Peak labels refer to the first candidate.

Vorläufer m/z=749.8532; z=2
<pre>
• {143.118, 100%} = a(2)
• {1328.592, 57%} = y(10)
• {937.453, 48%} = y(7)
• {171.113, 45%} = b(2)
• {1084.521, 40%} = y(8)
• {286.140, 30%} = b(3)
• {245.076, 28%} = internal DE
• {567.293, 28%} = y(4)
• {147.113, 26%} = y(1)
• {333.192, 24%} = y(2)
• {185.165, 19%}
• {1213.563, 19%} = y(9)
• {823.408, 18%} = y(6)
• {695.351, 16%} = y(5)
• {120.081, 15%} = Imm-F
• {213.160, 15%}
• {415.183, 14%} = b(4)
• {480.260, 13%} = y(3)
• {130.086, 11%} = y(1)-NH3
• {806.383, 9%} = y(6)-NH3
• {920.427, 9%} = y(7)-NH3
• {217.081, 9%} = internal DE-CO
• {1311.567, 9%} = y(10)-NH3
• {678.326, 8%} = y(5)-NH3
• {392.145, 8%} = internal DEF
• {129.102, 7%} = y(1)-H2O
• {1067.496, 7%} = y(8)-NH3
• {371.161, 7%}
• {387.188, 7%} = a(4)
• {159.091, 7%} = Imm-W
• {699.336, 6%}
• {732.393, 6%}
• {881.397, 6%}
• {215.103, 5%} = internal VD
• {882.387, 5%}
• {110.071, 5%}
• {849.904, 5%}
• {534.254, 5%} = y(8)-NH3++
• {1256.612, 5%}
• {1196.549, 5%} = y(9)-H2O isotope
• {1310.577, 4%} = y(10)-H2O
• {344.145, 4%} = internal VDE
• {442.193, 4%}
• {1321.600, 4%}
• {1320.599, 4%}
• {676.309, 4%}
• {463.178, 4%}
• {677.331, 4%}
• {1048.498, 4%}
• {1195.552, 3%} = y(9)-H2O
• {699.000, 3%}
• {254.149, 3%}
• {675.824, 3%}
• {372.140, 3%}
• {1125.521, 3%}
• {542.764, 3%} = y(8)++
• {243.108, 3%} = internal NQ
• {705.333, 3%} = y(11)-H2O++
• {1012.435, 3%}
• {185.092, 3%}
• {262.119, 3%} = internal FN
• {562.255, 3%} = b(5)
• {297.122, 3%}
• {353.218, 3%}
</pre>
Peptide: AVDEFNQQSFWK
How sure: 0.99
Calculated monoisotopic mass: 1497.6888 Da
Precursor error: +2.0 ppm
Share of listed intensity explained: 83%
Protein match: Aldehyde oxidase 3 (Aox3, Q5QE80)
Residues: 987-998
Organism: Rattus norvegicus
Precursor neutral mass: 1497.692 Da
Residues the ladder does not order: A1-V2

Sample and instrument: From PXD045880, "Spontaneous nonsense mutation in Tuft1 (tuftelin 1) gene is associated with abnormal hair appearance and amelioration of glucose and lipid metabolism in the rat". Sample species: Rattus norvegicus. Sample conditions: strain: BXH6 recombinant inbred; material: liver; genotype: wild type. The digest was prepared with trypsin. Note that the data were acquired on Orbitrap Exploris 480 with HCD fragmentation.